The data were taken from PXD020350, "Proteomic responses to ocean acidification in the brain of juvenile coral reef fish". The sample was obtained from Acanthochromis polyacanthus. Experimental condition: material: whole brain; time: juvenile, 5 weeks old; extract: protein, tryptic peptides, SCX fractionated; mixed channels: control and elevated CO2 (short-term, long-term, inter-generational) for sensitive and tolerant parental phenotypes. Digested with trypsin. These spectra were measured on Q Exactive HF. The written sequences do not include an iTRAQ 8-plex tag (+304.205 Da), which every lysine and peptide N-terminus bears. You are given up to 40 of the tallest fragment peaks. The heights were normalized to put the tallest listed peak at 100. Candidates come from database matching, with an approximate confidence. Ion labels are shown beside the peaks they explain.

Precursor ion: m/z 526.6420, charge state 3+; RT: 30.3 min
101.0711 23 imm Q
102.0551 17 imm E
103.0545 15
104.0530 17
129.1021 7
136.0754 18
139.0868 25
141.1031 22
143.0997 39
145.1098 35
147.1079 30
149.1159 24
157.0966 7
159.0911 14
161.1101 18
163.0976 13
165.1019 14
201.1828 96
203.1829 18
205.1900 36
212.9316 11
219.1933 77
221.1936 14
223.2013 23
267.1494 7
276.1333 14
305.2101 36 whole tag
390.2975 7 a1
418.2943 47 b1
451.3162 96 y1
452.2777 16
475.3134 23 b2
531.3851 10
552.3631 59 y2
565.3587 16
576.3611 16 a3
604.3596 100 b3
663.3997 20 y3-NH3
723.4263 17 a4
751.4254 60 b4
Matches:
#1 LGEFFQTK (confident)
Monoisotopic mass: 1576.9075 Da
Mass error: -2.1 ppm
Explained intensity: 45%
Bonds covered: 6 of 7
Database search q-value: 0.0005
Taxon: Acanthochromis polyacanthus